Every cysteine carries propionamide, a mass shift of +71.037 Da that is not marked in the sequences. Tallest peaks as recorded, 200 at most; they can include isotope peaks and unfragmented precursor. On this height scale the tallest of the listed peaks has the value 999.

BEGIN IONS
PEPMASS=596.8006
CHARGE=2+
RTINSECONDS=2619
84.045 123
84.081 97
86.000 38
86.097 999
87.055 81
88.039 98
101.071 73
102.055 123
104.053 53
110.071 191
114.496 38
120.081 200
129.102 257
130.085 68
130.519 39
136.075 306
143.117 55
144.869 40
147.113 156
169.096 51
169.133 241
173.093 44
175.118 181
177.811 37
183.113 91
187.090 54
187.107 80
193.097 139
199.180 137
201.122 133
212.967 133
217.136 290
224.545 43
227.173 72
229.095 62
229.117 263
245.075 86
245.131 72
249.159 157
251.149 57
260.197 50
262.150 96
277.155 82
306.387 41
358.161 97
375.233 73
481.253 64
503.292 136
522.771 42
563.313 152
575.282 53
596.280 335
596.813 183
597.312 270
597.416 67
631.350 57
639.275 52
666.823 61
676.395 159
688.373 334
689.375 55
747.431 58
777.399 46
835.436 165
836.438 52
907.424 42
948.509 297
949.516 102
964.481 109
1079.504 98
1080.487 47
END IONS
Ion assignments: imm(E-H2O) (84.045), imm(L/I) (86.097), imm(D) (88.039), imm(Q) (101.071), imm(E) (102.055), imm(F) (120.081), y1+ (175.118), a2+ (201.122), b2+ (229.117), y2+ (262.150), b3+ (358.161), y3+ (375.233), y4+ (503.292), y5+ (631.350), y6+ (688.373), y6+ isotope (689.375), y7+ (835.436), y7+ isotope (836.438), y8+ (964.481), y9+ (1079.504)
Plausible peptides:
* LDEFGQQLSR (99%)
Monoisotopic mass: 1191.5884 Da
Error: -1.5 ppm
Explained intensity: 39%
Bonds covered: 9 of 9
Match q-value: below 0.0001
Order not shown by the fragments: none
Looks chimeric with: LMSNALSTVTR [z=2] - b2+ (245.131), y5+ (563.313), y6+ (676.395), y7+ (747.431), y9+ (948.509)

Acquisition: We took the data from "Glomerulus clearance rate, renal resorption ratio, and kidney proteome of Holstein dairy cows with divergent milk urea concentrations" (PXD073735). The sample originates from Bos taurus. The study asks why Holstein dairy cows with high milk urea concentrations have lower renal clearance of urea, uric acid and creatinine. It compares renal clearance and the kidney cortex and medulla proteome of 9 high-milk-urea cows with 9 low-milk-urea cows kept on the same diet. Conditions of this sample: strain: German Holstein; material: kidney cortex and medulla; medium: total mixed ration, 15% crude protein. Enzyme: trypsin. The experiment used Q Exactive HF as its mass spectrometer.